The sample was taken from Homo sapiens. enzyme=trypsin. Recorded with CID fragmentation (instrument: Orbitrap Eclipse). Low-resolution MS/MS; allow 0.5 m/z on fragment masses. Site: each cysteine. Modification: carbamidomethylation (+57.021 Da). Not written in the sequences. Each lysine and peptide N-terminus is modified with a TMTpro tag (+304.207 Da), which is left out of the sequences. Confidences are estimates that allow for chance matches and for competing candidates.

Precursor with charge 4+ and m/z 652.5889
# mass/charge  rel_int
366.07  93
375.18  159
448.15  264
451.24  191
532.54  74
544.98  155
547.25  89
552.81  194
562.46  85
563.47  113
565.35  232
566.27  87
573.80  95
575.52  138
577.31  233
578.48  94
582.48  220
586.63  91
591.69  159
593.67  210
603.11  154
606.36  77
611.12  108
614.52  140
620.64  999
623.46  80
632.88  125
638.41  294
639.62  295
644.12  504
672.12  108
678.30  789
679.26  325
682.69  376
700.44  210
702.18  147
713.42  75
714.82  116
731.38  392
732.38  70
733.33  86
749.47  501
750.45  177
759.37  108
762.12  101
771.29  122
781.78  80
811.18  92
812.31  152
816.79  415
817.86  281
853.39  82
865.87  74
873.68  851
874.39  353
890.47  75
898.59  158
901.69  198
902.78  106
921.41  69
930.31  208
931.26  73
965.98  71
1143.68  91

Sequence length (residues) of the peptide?
It has 19 residues.

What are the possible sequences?
1. ESQVELREQIDNLATELCR [firm, 99%]

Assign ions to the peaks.
mz,ion
448.15,y_3
573.80,b_7^2+
577.31,y_4
578.48,y_4 13C
603.11,y_10^2+
638.41,b_8^2+
678.30,y_5
679.26,y_5 13C
731.38,y_12^2+
749.47,y_6
750.45,y_6 13C
816.79,b_11^2+
865.87,y_14^2+
873.68,b_12^2+
930.31,b_13^2+ or y_15^2+
965.98,b_14^2+

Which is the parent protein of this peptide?
SNARE-associated protein Snapin (SNAPIN, O95295), residues 49 to 67.